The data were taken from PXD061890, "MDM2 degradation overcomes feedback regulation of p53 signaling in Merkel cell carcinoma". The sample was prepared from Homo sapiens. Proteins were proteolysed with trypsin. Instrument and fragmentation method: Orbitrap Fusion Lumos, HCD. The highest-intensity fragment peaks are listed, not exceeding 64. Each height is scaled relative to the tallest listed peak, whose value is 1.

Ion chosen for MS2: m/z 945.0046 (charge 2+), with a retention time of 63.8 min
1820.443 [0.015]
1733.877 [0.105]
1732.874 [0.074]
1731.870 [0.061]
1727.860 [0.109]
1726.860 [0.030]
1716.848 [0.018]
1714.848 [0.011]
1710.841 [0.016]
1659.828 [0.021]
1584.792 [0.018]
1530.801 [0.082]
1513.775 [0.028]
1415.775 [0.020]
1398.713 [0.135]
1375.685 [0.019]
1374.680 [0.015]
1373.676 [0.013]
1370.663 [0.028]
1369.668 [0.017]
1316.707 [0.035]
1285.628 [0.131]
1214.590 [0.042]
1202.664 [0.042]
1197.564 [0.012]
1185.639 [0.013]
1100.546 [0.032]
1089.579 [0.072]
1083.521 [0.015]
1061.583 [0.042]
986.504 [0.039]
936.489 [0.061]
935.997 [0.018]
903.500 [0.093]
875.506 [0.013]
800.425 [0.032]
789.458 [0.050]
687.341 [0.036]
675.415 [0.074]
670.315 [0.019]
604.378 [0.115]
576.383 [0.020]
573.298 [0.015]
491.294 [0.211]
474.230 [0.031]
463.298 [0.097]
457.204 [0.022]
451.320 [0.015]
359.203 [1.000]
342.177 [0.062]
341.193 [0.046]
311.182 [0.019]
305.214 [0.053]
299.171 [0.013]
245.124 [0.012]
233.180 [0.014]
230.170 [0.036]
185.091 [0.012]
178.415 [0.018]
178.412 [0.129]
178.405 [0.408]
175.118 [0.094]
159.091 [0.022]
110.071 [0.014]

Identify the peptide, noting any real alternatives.
(+304.21)-WIANNWINVDPSR [firm]

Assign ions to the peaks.
immonium W 159.09, y1 175.12, internal PS 185.09, y2-NH3 245.12, internal IAN 299.17, intact tag 305.21, y3-H2O 341.19, y3-NH3 342.18, y3 359.20, y4-NH3 457.20, a1 463.30, y4 474.23, b1 491.29, y5 573.30, a2 576.38, b2 604.38, y6-NH3 670.32, b3 675.42, y6 687.34, b4 789.46, y7 800.43, a5 875.51, b5 903.50, p-H2O 2+ 936.00, p-NH3 2+ 936.49, y8 986.50, a6 1061.58, y9-NH3 1083.52, b6 1089.58, y9 1100.55, b7-NH3 1185.64, y10-NH3 1197.56, b7 1202.66, y10 1214.59, y11 1285.63, b8 1316.71, y12 1398.71, b9 1415.78, b10-NH3 1513.78, b10 1530.80

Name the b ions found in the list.
b1, b2, b3, b4, b5, b6, b7, b8, b9 and b10.

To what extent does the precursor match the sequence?
We calculate m/z 945.0031, so the error is +1.6 ppm.

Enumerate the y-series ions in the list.
y1, y3, y4, y5, y6, y7, y8, y9, y10, y11 and y12.